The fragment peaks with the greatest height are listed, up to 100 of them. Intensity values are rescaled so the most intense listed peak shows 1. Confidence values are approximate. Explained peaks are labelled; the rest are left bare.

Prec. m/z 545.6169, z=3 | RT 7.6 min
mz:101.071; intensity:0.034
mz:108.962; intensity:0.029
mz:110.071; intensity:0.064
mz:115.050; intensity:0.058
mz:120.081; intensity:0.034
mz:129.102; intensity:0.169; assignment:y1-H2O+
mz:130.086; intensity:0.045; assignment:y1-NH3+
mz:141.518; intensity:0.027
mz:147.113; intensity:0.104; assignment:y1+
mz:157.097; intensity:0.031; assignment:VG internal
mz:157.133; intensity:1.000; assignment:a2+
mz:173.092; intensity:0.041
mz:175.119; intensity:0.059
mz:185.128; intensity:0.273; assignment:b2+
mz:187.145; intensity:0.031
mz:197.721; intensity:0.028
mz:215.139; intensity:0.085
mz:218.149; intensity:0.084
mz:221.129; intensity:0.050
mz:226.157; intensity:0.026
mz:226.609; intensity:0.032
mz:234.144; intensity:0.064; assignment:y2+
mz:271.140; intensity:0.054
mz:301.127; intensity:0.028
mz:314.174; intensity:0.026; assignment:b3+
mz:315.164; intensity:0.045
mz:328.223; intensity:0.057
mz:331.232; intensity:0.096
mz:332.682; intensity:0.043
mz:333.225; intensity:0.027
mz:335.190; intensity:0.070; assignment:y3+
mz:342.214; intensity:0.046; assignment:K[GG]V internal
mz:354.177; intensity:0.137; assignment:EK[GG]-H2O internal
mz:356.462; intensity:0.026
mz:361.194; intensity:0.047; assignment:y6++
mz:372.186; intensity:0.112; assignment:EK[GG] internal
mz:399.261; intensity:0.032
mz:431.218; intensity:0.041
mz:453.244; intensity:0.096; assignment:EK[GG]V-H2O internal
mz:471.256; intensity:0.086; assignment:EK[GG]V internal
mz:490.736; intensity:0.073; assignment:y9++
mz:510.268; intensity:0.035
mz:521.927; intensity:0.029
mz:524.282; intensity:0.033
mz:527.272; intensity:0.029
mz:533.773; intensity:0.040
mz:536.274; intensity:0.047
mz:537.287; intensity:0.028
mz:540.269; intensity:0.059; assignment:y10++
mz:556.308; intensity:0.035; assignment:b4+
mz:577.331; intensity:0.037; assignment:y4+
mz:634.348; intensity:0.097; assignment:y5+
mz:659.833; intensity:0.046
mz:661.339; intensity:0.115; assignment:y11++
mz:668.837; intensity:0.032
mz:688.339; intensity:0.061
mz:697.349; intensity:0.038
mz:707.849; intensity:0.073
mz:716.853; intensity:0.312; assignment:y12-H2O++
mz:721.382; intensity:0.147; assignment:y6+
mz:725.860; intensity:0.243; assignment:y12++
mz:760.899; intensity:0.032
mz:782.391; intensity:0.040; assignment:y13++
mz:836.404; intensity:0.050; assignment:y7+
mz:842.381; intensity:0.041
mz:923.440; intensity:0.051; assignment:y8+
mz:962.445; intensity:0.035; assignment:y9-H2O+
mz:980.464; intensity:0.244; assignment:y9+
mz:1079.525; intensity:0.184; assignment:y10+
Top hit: AIEK[GG]VGSDSGK[GG]TSK
Match probability: 0.90
Elemental formula: C66H115N21O27; Theoretical neutral mass: 1633.8271 Da; Mass error: +1.1 ppm; Intensity explained: 70%; Organism: Arabidopsis thaliana; Order taken from the database: none

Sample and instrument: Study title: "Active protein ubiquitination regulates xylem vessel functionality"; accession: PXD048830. The sample originates from Arabidopsis thaliana. Sample conditions: material: seedling; treatment: dexamethasone (DEX); dose: 10 uM; time: 6 h; medium: Murashige and Skoog medium; extract: ubiquitin remnant (K-ε-GG) peptide immunoprecipitation. Cleaved with trypsin. The instrument was Q Exactive Plus, and the fragmentation method was HCD.